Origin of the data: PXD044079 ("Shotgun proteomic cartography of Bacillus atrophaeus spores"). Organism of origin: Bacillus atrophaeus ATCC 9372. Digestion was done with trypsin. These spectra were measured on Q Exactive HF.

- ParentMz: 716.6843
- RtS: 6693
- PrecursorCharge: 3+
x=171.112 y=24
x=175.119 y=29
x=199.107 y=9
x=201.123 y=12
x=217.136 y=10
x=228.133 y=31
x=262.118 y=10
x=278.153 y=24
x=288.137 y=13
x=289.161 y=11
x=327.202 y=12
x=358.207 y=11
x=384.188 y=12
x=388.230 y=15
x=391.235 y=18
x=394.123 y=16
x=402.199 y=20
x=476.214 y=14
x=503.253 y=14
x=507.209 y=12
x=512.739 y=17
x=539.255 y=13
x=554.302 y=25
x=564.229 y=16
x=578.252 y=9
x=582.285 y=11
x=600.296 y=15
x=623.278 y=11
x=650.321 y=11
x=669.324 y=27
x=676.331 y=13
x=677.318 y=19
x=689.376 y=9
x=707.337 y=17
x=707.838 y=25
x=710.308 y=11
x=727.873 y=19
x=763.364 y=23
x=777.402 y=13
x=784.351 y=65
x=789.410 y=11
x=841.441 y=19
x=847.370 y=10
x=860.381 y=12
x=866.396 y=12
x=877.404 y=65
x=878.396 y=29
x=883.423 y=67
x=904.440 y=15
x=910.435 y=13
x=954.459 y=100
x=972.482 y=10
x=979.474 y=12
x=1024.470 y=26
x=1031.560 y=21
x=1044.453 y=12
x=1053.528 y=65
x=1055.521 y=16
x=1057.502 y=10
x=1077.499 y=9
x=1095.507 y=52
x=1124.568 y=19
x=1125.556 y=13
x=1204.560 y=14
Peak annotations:
171.112: internal AV
199.107: internal TP
262.118: internal NF
278.153: y(2)
384.188: b(4)-H2O
391.235: y(3)
394.123: internal DDY
402.199: b(4)
476.214: internal PTYN
507.209: internal DDYL
512.739: b(9) 2+
539.255: b(10)-H2O 2+
554.302: y(4)
582.285: b(6)-H2O
600.296: b(6)
623.278: internal PTYNF
669.324: y(5)
763.364: b(7)
784.351: y(6)
860.381: b(8)-NH3
866.396: y(7)-NH3
877.404: b(8)
883.423: y(7)
954.459: y(8)
1024.470: b(9)
1053.528: y(9)
1077.499: b(10)-H2O
1095.507: b(10)
1124.568: y(10)
Proposed peptide: KDGTPTYNFAVAVDDYLMK
ID confidence: secure
PTMs: none
Molecular formula: C97H146N22O31S
Monoisotopic mass: 2147.0245 Da
Precursor error: +3.1 ppm
Intensity explained: 60%
Cleavages seen: 13 of 18
From protein: Glutamate--tRNA ligase (gltX, A0ABN3ZL38)
Location: 190-208
Organism: Bacillus atrophaeus